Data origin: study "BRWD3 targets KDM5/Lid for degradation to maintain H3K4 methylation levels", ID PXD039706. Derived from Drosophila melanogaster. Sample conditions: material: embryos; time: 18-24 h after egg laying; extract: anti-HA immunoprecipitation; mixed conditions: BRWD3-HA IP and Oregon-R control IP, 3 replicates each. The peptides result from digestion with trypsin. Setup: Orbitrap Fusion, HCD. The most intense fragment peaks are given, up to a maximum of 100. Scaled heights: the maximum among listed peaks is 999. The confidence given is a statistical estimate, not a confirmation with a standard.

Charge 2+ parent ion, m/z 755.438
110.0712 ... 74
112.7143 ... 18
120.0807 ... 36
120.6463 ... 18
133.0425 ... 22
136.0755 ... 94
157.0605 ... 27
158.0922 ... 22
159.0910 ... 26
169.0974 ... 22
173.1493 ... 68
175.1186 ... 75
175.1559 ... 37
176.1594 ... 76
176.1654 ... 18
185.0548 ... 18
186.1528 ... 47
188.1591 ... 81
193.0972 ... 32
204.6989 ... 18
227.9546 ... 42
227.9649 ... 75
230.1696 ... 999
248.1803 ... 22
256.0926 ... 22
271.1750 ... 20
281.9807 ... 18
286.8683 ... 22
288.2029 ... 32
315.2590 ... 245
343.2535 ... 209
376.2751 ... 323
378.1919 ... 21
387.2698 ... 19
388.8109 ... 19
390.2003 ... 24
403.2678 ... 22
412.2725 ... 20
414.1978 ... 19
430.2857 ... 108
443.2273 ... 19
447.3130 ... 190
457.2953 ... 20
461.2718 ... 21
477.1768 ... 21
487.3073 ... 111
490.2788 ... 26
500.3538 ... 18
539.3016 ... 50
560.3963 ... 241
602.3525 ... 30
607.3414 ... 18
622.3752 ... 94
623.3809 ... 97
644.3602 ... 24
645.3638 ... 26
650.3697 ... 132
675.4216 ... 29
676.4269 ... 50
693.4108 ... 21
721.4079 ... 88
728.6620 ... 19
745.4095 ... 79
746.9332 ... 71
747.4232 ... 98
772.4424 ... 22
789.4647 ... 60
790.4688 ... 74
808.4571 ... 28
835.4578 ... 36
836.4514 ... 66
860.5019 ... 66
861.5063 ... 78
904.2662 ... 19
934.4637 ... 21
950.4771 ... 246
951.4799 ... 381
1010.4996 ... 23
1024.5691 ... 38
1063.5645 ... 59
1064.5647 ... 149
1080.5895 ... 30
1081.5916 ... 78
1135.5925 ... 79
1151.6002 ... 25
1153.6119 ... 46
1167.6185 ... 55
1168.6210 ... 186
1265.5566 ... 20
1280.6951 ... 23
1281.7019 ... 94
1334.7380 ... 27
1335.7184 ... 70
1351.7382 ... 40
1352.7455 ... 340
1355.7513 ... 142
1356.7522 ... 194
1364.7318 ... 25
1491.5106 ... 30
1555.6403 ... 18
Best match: (+229.16)-LSGYANDLAK(+229.16) (99%)
PTMs: a TMT 6/10/11-plex tag on the N-terminus and a TMT 6/10/11-plex tag on K10 | Theoretical neutral mass: 1508.8604 Da | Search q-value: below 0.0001 | From protein: Ferritin light chain (Fer2LCH, Q9VA83) | Residues: 197-206 | Organism: Drosophila melanogaster | Precursor neutral mass: 1508.861 Da | Residues whose order the peaks leave open: none
Peak annotations: immonium Y (136.0755), intact tag (230.1696), a1 (315.2590), b1 (343.2535), y1 (376.2751), b2-H2O (412.2725), ANDL internal (414.1978), b2 (430.2857), y2 (447.3130), b3 (487.3073), y3 (560.3963), a4 (622.3752), b4 (650.3697), y4 (675.4216), a5 (693.4108), b5 (721.4079), y5-NH3 (772.4424), y5 (789.4647), b6 (835.4578), y6 (860.5019), b7 (950.4771), b8 (1063.5645), y8 (1080.5895), y9 (1167.6185)